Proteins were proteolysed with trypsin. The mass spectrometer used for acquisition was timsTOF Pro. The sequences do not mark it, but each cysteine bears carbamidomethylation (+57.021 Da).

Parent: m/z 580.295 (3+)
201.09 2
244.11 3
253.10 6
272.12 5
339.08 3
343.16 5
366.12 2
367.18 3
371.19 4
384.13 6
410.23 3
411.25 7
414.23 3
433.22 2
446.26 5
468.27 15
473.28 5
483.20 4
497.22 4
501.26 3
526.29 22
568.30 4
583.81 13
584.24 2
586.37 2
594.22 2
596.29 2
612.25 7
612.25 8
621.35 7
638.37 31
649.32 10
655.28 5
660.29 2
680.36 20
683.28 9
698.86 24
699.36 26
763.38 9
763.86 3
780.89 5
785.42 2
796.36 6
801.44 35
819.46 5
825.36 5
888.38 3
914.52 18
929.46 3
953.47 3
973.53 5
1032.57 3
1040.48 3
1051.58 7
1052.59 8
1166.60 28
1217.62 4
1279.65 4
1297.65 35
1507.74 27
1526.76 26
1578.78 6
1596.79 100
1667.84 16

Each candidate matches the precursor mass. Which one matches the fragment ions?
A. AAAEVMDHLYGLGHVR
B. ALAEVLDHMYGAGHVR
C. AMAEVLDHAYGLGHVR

Candidate A, AAAEVMDHLYGLGHVR. Matched b and y ions stand at 17 for A, 3 for B and 5 for C.

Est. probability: 99%
Fragment matches: y14 1596.79, y11 1297.65, y7 801.44, y6 638.37, y10 1166.60, y13-18 1507.74, y12^2 M+1 699.36, y12^2 698.86, y9^2 526.29, y8 914.52, y15 1667.84, y4 468.27, y10^2 583.81, y11^2 649.32, y13^2 763.38, y9 M+1 1052.59, y3 411.25, y9 1051.58, y6-17 621.35, y14-18 1578.78, internal-MDH 384.13, internal-AAE 272.12, b4 343.16, b8 825.36, internal-VMDH 483.20, internal-MDHL 497.22, internal-AAEV 371.19, internal-AE 201.09